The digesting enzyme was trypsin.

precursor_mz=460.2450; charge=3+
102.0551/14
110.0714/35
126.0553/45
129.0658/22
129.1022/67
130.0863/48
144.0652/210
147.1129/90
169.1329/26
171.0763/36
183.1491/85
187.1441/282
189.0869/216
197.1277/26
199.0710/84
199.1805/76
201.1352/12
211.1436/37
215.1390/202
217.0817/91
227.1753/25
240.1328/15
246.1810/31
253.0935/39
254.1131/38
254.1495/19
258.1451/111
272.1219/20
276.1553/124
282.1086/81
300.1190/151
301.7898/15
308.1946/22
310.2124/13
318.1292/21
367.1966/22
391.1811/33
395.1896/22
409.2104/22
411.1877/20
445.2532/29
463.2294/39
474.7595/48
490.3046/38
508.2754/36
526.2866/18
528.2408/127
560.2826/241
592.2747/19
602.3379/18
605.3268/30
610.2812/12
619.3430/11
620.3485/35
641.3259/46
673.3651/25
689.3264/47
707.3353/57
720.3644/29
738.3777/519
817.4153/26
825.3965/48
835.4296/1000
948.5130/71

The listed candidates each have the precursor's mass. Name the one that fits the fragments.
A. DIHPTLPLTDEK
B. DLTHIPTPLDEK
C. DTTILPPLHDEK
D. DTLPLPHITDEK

Chosen: C (DTTILPPLHDEK). Matched b and y ions by option: 4 for A, 3 for B, 11 for C and 4 for D.

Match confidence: almost certain
Fragment ions:
y1 +K	147.11
y2 +E	276.16
y3 +D	391.18
y4 +H	528.24
y5 +L	641.33
y6 +P	738.38
y7 +P	835.43
y8 +L	948.51
y8^2	474.76
b2 +DT	217.08
b3 +T	318.13
y1-H2O	129.10
y1-NH3	130.09
y2-H2O	258.15
y6-H2O	720.36
y7-H2O	817.42
y7-H2O^2	409.21
b2-H2O	199.07
b3-H2O	300.12
b5-H2O	526.29
a2	189.09
int(LP-CO)	183.15
int(TI-CO)	187.14
int(TI-H2O)	197.13
int(IL-CO)	199.18
int(LP)	211.14
int(TI)	215.14
int(IL)	227.18
int(HD)	253.09
int(LPP)	308.19
int(PPLH)	445.25
int(PLHD)	463.23
int(PPLHD)	560.28
int(PLHDE)	592.27
int(PPLHDE)	689.33
immonium E	102.06
immonium H	110.07